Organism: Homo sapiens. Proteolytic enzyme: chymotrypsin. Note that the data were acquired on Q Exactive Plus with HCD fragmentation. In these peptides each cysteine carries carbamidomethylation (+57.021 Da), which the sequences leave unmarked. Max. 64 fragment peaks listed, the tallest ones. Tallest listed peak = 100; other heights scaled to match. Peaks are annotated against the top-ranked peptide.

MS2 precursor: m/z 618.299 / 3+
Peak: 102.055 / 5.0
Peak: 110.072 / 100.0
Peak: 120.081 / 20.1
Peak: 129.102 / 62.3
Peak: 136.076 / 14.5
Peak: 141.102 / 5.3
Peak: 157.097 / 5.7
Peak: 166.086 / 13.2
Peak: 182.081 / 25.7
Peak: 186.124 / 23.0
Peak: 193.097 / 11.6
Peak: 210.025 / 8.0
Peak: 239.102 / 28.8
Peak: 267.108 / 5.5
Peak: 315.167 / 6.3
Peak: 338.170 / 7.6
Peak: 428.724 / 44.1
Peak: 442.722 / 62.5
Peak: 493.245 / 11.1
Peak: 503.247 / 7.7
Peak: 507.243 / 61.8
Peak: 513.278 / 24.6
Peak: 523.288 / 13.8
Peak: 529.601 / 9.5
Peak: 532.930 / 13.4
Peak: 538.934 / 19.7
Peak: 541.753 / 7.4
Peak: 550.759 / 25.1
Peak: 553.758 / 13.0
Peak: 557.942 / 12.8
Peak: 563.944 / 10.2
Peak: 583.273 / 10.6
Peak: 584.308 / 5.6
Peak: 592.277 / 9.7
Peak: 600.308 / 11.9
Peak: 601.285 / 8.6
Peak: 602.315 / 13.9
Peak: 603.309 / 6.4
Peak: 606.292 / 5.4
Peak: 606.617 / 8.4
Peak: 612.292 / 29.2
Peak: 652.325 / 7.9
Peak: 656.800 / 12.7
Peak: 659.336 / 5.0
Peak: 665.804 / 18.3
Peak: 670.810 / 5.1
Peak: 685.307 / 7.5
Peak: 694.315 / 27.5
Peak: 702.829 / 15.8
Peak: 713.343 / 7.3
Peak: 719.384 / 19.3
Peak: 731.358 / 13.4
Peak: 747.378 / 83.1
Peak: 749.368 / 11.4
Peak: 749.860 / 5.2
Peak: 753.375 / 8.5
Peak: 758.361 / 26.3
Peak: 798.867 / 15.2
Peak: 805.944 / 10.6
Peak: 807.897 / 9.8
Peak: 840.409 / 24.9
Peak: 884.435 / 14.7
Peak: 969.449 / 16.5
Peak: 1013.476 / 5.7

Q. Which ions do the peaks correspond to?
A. 182.081 -> y(1), 239.102 -> y(2), 338.170 -> y(3), 523.288 -> y(5), 652.325 -> y(6), 753.375 -> y(7), 840.409 -> y(8), 969.449 -> y(9), 553.758 -> y(10)(2+), 670.810 -> y(12)(2+), 513.278 -> b(5), 600.308 -> b(6), 747.378 -> b(7), 884.435 -> b(8), 442.722 -> b(8)(2+), 1013.476 -> b(9), 507.243 -> b(9)(2+), 550.759 -> b(10)(2+), 601.285 -> b(11)(2+), 665.804 -> b(12)(2+), 694.315 -> b(13)(2+), 758.361 -> b(14)(2+), 807.897 -> b(15)(2+), 541.753 -> b(10)-H2O(2+), 592.277 -> b(11)-H2O(2+), 656.800 -> b(12)-H2O(2+), 685.307 -> b(13)-H2O(2+), 719.384 -> a(7), 612.292 -> precursor-H2O(3+), 129.102 -> VG-CO internal, 157.097 -> VG internal, 186.124 -> GK internal, 267.108 -> HE internal, 315.167 -> EGK internal, 102.055 -> Imm-E, 110.072 -> Imm-H, 120.081 -> Imm-F, 136.076 -> Imm-Y

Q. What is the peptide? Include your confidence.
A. AARVDSFHESTEGKVGY
Confidence: high
Lower-ranked matches: n/a